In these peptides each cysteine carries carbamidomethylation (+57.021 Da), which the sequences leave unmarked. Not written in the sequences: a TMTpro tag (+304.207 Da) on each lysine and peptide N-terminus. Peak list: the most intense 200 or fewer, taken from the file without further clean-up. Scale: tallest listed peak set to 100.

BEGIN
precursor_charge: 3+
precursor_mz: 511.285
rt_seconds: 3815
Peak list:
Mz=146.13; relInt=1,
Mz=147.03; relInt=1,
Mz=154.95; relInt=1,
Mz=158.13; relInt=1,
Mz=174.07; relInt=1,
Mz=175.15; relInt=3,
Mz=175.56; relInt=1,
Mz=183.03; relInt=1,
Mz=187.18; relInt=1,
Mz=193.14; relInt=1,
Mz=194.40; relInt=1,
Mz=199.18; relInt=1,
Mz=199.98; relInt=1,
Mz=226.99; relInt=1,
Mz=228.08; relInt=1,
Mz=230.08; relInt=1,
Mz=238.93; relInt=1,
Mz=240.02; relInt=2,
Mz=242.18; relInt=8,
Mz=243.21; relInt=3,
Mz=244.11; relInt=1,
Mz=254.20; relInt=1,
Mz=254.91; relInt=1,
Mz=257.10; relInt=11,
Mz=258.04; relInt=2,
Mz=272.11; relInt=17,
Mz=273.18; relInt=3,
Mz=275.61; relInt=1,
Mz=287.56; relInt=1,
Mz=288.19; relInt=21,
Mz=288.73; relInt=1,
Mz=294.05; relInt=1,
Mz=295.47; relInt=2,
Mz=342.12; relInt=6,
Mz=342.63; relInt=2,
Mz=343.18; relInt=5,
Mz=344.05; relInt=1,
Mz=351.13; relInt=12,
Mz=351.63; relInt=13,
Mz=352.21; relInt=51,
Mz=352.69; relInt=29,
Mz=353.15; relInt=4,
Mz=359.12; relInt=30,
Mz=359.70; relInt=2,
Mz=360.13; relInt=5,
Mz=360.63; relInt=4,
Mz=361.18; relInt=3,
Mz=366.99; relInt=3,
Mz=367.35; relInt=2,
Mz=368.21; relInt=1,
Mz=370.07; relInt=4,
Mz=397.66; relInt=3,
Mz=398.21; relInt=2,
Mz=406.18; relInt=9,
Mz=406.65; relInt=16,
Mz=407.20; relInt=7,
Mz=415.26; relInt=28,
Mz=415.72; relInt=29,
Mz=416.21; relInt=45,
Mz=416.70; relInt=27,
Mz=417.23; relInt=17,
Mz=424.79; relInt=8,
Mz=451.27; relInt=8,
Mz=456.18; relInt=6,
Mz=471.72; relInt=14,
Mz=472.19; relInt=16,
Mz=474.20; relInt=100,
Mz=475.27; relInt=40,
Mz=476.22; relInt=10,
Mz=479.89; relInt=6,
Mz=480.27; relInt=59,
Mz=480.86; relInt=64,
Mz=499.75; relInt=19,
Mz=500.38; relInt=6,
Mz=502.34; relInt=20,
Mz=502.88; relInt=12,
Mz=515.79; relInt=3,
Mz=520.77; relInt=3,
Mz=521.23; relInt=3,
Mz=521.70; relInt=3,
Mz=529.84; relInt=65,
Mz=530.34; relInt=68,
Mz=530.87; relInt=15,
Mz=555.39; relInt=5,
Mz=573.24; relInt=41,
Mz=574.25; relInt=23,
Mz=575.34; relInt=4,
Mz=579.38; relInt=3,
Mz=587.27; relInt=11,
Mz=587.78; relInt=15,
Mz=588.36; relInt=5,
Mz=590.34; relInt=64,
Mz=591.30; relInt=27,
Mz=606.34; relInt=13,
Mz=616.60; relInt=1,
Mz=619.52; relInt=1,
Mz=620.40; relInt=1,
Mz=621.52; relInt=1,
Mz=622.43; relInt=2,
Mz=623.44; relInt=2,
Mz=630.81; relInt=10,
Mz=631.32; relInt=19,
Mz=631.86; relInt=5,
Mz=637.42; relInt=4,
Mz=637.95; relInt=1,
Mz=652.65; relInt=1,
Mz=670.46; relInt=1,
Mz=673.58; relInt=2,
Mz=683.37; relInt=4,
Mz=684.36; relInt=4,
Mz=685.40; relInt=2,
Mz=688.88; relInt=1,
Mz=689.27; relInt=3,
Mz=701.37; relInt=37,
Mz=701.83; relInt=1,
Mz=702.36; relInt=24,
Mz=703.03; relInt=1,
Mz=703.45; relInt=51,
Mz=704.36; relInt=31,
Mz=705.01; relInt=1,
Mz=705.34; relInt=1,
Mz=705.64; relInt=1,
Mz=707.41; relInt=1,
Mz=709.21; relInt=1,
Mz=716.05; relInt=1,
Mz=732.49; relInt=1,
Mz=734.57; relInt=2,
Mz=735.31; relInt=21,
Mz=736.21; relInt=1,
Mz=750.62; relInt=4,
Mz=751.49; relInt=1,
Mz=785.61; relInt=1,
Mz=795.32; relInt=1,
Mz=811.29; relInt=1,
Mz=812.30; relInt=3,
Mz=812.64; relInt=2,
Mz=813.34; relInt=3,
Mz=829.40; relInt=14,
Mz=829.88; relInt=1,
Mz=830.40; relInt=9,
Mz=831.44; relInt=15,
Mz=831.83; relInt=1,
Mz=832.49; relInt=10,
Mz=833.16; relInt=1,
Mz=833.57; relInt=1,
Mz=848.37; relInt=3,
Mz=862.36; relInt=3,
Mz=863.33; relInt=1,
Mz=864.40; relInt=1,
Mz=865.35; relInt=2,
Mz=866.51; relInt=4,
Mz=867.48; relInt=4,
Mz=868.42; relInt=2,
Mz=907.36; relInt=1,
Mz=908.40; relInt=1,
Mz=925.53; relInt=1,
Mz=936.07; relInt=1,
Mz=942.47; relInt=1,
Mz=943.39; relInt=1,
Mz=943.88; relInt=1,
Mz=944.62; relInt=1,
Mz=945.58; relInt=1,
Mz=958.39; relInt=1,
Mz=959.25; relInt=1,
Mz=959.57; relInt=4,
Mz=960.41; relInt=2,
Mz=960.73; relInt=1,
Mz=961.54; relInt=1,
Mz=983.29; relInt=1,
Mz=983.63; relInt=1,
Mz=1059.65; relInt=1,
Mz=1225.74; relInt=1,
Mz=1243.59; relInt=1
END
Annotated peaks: 474.20 = y4, 529.84 = b7++, 590.34 = b3, 480.27 = b6++, 352.21 = b4++, 703.45 = b4, 416.21 = b5++, 573.24 = y5, 475.27 = y4 isotope, 701.37 = y6, 359.12 = y3, 415.26 = y7++, 591.30 = b3 isotope, 631.32 = b9++, 272.11 = y2, 472.19 = y8++, 587.78 = b8++, 831.44 = b5, 829.40 = y7, 351.63 = y6++, 406.18 = y7-H2O++, 456.18 = y4-H2O, 959.57 = b6, 683.37 = y6-H2O, 520.77 = b7-H2O++, 175.15 = y1, 960.41 = b6 isotope
Assignment: DGLLQQVDSPR
Match confidence: 0.99
Alternative assignments: -
Modified residues: only the fixed ones | Calculated mass: 1530.8327 Da | Cleavages seen: 8 of 10 | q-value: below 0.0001 | Source protein: Glycerol-3-phosphate ABC transporter, ATP-binding protein UgpC (KY5_3725, A0A291QBA0) | Residues: 211-221 | Neutral mass: 1530.833 Da | Residues whose order the peaks leave open: D1-L3

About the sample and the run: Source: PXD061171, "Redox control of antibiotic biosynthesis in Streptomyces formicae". Sample source (organism): Streptomyces formicae. Recorded for this sample: material: whole-cell biomass; medium: SFM agar; time: 5 days growth. The proteins had been digested by trypsin. Instrument: Orbitrap Eclipse; fragmentation: CID. Fragment m/z values are accurate only to about 0.5.